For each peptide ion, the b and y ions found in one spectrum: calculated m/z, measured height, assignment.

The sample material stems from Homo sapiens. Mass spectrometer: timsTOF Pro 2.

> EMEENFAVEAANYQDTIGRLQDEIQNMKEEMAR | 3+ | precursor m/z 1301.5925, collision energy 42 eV
506.239	52	y4
635.282	88	y5
689.826	100	y11++
1081.538	87	y18++
1205.553	21	b21++
1341.634	50	y22++
1378.645	21	y11
1412.671	23	y24++
1477.193	25	y25++
1562.245	21	y27++

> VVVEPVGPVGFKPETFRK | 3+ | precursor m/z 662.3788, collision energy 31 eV
427.255	59	b4
450.282	67	y3
551.330	16	y4
555.309	52	y9++
604.843	33	y10++
653.369	56	y11++
653.382	42	b13++
681.880	62	y12++
731.414	57	y13++
777.425	43	y6
779.941	100	y14++
844.462	13	y15++
893.996	82	y16++
1109.610	30	y9